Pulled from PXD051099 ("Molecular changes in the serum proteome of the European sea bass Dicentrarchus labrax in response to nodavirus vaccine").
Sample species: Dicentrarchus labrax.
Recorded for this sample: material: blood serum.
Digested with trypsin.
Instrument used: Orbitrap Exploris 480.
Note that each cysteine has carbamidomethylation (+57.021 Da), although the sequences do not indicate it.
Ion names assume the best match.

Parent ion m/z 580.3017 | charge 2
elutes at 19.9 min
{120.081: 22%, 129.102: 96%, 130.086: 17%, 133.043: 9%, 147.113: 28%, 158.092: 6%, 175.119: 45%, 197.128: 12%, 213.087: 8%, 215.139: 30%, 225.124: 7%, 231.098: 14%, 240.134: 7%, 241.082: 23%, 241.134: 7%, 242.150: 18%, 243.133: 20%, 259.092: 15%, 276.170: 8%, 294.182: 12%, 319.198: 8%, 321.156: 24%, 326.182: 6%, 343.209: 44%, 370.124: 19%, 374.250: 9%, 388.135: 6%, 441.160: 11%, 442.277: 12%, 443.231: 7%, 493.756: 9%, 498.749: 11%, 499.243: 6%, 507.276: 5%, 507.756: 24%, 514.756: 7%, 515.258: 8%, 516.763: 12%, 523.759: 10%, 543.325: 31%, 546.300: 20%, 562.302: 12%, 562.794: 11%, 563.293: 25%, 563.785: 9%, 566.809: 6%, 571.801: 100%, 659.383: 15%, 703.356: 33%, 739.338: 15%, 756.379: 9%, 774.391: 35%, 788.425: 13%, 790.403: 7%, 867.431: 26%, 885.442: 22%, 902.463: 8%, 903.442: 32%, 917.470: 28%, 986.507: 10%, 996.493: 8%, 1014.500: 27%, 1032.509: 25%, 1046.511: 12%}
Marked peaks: 175.119 y1 +R | 374.250 y3 +KA | 546.300 y5 +GD | 659.383 y6 +L | 788.425 y7 +E | 917.470 y8 +E | 1046.511 y9 +E | 523.759 y9^2 | 243.133 b2 +IE | 158.092 y1-NH3 | 514.756 y9-H2O^2 | 225.124 b2-H2O | 215.139 a2 | 515.258 y9-H2O^2+i
Possible sequences:
1. IEEELGDKAR 0.99
Explained intensity: 19%; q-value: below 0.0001; Protein match: phosphopyruvate hydratase (eno1a, A0A8C4I1K9); Protein positions: 431-440; Stretches of unproven order: G6-D7, K8-A9
Apparently also in the isolation window: EEEACTVPAR, 2+, precursor 581.26. Ions: 259.092 b2 | 343.209 y3 | 388.135 b3 | 442.277 y4 | 543.325 y5 | 703.356 y6 | 774.391 y7